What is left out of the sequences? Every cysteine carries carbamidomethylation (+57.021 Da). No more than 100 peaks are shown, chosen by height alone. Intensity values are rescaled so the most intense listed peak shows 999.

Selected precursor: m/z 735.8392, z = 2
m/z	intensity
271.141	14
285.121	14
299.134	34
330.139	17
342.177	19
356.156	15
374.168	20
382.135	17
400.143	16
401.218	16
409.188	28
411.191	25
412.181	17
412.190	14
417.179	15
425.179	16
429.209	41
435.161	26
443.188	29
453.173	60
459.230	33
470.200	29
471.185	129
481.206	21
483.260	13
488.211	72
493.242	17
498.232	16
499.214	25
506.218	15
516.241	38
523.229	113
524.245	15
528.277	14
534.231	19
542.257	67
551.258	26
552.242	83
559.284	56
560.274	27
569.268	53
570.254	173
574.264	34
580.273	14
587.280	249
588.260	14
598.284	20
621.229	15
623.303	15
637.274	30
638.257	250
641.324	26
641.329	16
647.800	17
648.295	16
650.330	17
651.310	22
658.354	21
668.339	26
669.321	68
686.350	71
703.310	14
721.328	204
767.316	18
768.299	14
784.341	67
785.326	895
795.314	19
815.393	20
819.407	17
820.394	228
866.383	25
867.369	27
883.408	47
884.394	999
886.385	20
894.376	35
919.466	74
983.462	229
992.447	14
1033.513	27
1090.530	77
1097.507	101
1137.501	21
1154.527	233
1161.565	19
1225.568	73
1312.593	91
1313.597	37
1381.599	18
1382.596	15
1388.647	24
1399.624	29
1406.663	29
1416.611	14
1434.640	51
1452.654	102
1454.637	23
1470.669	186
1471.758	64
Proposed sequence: ASSAGNVVFN(deam)NSM(ox)R
Confidence in the match: 90%
Runners-up: ASSAGNVVFNN(deam)SM(ox)R (5%)
Chemical formula: C59H95N19O23S
Monoisotopic mass: 1469.6569 Da
Mass error: +4.7 ppm
Share of listed intensity explained: 77%
Bond coverage: 11 of 13
Ions assigned (top candidate): internal-GNV 271.14 | b4-18 299.13 | internal-SAGN 330.14 | internal-AGNV 342.18 | b5-18 356.16 | b5 374.17 | y3 409.19 | y4-64 459.23 | b6-18 470.20 | b6-17 471.19 | b6 488.21 | y4 523.23 | a7 559.28 | b7-18 569.27 | b7-17 570.25 | b7 587.28 | y5-17 621.23 | y5 638.26 | y12-18^2 647.80 | y12-18^2+i 648.30 | a8 658.35 | b8-18 668.34 | b8-17 669.32 | b8 686.35 | y6-64 721.33 | y6-18 767.32 | y6-17 768.30 | y6 785.33 | y7-64 820.39 | y7-18 866.38 | y7-17 867.37 | y7 884.39 | y8-64 919.47 | y8 983.46 | y9-64 1033.51 | y10-64 1090.53 | y9 1097.51 | y10-17 1137.50 | y10 1154.53 | y11-64 1161.57 | y11 1225.57 | y12 1312.59 | y12+i 1313.60 | y13 1399.62 | p 1470.67

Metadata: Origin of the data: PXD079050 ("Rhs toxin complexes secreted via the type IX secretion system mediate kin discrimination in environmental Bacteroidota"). This sample is of Chryseobacterium nematophagum origin. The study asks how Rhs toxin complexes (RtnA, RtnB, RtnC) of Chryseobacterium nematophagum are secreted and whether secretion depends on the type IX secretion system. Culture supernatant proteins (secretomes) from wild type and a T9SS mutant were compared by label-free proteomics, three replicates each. Experimental condition: material: culture supernatant (secreted proteins); genotype: wild type; time: overnight culture; extract: TCA precipitation. Protein digestion was performed with trypsin. Recorded on timsTOF HT.